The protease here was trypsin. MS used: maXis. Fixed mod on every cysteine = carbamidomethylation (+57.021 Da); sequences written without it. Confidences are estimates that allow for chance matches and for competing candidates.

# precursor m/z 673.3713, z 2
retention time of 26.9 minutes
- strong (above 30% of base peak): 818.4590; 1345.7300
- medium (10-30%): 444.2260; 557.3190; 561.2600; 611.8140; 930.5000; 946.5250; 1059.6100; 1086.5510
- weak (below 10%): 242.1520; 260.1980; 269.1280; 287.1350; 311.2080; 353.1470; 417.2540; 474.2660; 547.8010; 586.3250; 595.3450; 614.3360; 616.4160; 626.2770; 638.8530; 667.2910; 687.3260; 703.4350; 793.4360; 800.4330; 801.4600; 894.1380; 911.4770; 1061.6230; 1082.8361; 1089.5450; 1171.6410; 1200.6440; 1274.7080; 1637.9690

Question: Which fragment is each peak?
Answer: y2 +LK (260.20), y6 (703.44), y7 +D (818.46), y8 +Q (946.53), y9 +L (1059.61), y11 +SQ (1274.71), b3 +ASQ (287.14), b10 (1086.55), b3-H2O (269.13), b6-NH3 (626.28), precursor (1345.73)

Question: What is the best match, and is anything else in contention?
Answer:
1. ASQLQDSLKDLK (almost certain)

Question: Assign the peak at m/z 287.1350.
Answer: Assignment for m/z 287.1350: b3, i.e. the first 3 residues (ASQ), charge 1+.